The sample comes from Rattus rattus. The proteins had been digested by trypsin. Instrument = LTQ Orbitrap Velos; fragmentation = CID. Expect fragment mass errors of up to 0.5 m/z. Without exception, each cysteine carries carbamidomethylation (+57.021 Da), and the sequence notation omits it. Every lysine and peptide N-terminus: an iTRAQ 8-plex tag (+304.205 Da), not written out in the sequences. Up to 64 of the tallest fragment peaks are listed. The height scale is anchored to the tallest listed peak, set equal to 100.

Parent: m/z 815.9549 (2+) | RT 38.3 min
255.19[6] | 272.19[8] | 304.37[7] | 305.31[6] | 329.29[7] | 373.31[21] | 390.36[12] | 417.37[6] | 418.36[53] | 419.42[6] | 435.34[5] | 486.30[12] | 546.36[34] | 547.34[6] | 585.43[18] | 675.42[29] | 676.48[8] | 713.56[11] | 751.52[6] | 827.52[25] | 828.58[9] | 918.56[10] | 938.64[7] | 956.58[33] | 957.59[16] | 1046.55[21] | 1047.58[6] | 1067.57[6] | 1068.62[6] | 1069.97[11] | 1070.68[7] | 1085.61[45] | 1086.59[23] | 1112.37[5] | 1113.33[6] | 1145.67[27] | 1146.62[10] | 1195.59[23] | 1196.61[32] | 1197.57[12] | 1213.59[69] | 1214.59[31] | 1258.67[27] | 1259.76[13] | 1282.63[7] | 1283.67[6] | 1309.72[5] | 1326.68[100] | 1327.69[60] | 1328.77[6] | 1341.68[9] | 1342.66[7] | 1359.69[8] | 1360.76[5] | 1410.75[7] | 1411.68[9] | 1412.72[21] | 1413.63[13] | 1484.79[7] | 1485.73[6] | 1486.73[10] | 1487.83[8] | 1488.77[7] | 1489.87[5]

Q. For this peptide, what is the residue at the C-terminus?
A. Arginine, written R.

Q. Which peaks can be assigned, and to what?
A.
y2 +PR	272.19
y3 +T	373.31
y4 +I	486.30
y5 +V	585.43
y6 +Q	713.56
y7 +N	827.52
y8 +E	956.58
y9 +E	1085.61
y10 +Q	1213.59
b1 +L	418.36
b2 +Q	546.36
b3 +E	675.42
b5 +EN	918.56
b6 +Q	1046.55
b7 +V	1145.67
b8 +I	1258.67
b9 +T	1359.69
y2-NH3	255.19
y8-H2O	938.64
y9-H2O	1067.57
y9-NH3	1068.62
y10-H2O	1195.59
y10-NH3	1196.61
a1	390.36
b1 isotope	419.42
b2 isotope	547.34
b3 isotope	676.48
y7 isotope	828.58
y8 isotope	957.59
b6 isotope	1047.58
y9 isotope	1086.59
b7 isotope	1146.62
y10-NH3 isotope	1197.57
y10 isotope	1214.59
b8 isotope	1259.76
b9 isotope	1360.76

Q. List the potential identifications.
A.
  LQEENQVITPR [0.99]

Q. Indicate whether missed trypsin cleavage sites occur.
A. No, none.

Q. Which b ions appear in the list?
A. b1, b2, b3, b5, b6, b7, b8 and b9.

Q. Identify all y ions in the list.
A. y2, y3, y4, y5, y6, y7, y8, y9 and y10.